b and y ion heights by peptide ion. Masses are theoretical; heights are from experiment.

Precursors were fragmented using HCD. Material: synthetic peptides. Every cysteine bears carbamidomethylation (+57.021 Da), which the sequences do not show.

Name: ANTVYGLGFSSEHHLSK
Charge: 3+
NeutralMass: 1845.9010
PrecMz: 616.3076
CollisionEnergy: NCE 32
mzs: [147.113,186.087,234.145,287.135,311.177,347.229,386.203,419.214,462.730,484.288,536.265,564.775,621.317,649.828,731.360,750.389,776.394,780.894,831.418,837.421,888.439,924.453,1071.522,1128.543,1241.627,1298.649,1461.712]
intensities: [11.0,42.0,27.0,32.0,2.0,12.0,4.0,3.0,9.0,19.0,9.0,41.0,30.0,58.0,100.0,6.0,1.0,16.0,10.0,18.0,2.0,39.0,13.0,36.0,4.0,10.0,5.0]
ion: ["y1","b2","y2","b3","y5^2","y3","b4","y7^2","y8^2","y4","y9^2","y10^2","y11^2","y12^2","y13^2","y6","b8","y14^2","y15^2","y7","y16^2","y8","y9","y10","y11","y12","y13"]

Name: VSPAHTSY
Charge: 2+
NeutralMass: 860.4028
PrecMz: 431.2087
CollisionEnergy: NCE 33
mzs: [182.081,187.108,269.113,338.158,507.220,578.257,675.310,762.342]
intensities: [100.0,86.0,27.0,72.0,59.0,21.0,98.0,34.0]
ion: ["y1","b2","y2","y6^2","y4","y5","y6","y7"]

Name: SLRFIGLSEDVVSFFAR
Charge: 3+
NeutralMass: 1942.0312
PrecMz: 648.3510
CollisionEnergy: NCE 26
mzs: [175.119,201.123,246.156,357.224,363.700,393.224,394.245,437.761,502.282,504.293,540.293,559.796,609.330,617.377,627.325,658.864,674.398,702.380,726.393,787.482,825.462,874.515,940.489,1003.557,1069.531,1118.584,1156.563,1217.652]
intensities: [4.0,2.0,4.0,3.0,5.0,13.0,1.0,3.0,3.0,2.0,28.0,40.0,11.0,14.0,100.0,2.0,9.0,2.0,86.0,31.0,12.0,9.0,17.0,7.0,3.0,39.0,3.0,15.0]
ion: ["y1","b2","y2","b3","y6^2","y3","b7^2","b8^2","b9^2","b4","y4","b10^2","b11^2","b5","y5","b12^2","b6","b13^2","y6","b7","y7","b8","y8","b9","y9","b10","y10","b11"]